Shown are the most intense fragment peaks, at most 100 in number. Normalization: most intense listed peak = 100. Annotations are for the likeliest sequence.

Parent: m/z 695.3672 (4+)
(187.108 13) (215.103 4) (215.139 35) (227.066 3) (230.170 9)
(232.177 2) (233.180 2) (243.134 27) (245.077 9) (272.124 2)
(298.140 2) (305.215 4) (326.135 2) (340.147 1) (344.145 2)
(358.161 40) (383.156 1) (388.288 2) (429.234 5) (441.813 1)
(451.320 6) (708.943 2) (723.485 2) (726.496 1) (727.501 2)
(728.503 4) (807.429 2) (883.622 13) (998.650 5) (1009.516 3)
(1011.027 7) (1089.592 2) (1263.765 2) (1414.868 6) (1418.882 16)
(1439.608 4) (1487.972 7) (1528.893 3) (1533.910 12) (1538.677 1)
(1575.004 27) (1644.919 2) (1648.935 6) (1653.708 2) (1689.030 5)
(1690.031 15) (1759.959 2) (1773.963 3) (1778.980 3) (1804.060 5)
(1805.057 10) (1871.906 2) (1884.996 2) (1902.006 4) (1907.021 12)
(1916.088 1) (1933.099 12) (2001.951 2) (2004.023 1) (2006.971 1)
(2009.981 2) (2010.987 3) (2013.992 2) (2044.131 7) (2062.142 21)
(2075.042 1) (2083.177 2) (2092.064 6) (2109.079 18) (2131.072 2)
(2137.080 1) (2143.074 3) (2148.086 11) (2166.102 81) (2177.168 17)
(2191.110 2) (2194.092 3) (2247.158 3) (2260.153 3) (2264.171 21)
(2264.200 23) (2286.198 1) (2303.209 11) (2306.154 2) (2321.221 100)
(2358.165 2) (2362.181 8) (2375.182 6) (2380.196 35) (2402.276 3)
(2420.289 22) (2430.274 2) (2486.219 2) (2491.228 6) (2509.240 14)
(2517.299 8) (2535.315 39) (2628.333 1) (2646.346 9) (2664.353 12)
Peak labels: 451.320: y1; 883.622: y2; 998.650: y3; 1487.972: y5; 1575.004: y6; 1690.031: y7; 1805.057: y8; 1089.592: y11^2; 243.134: b2; 358.161: b3; 1916.088: y9-H2O; 340.147: b3-H2O; 215.139: a2; 272.124: internal-DVG; 326.135: internal-EDV-H2O; 344.145: internal-EDV; 305.215: intact tag
Proposed sequence: IEDVGSDEEDDSGK[TMTpro]DK[TMTpro]K[TMTpro], 99%
Molecular formula: C98[13C]21H195N23[15N]6O45
Error: +0.3 ppm
Matched intensity: 22%
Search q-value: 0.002
Precursor neutral mass: 2777.440 Da
Order not fixed by the main ion series: I1-E2, V4-S6, D7-E9, G13-K14

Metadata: The biological material was derived from Rattus norvegicus. Sample conditions: material: hippocampus; time: young adult (8 weeks old at start); tmt mix: ethanol gavage and water gavage rats; fraction: 14. Protease used: trypsin. The instrument used was Q Exactive HF.